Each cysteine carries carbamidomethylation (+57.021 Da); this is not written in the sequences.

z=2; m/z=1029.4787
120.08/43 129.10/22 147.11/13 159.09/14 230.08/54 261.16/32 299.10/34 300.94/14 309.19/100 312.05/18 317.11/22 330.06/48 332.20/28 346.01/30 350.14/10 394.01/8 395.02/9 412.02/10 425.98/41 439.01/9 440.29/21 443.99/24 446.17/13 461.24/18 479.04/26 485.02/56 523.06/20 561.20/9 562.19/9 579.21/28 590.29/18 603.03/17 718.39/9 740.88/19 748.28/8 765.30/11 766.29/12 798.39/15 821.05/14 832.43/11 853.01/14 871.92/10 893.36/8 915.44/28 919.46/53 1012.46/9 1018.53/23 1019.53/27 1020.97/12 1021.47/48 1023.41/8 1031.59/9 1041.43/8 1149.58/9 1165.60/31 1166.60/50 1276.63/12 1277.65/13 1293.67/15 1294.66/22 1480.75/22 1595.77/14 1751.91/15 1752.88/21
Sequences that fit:
1. NDSFDWQFVSNKEEANK (0.99)
Modifications: none
Formula: C90H128N24O32
Intensity explained: 43%
Backbone bonds with an ion: 14 of 16
Observed mass: 2056.943 Da
Residues whose order the peaks leave open: N1-D2, F4-D5
Identified fragments:
  120.08 F immonium
  129.10 y1-H2O
  147.11 y1
  159.09 W immonium
  230.08 b2
  261.16 y2
  299.10 b3-H2O
  317.11 b3
  332.20 y3
  350.14 DSF internal
  446.17 b4-H2O
  461.24 y4
  561.20 b5-H2O
  562.19 b5-NH3
  579.21 b5
  590.29 y5
  718.39 y6
  748.28 b6-NH3
  765.30 b6
  832.43 y7
  893.36 b7
  919.46 y8
  1018.53 y9
  1019.53 y9 M+1
  1020.97 prec-NH3++
  1023.41 b8-NH3
  1165.60 y10
  1276.63 y11-NH3
  1293.67 y11

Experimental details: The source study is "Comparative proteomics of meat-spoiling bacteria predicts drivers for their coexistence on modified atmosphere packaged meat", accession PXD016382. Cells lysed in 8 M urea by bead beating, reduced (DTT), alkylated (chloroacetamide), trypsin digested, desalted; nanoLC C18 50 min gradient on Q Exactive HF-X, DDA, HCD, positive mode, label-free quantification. Recorded for this sample: material: bacterial cells; medium: meat simulation medium; time: exponential growth phase. The peptides come from proteins digested with trypsin. Acquisition: HCD on Q Exactive HF-X.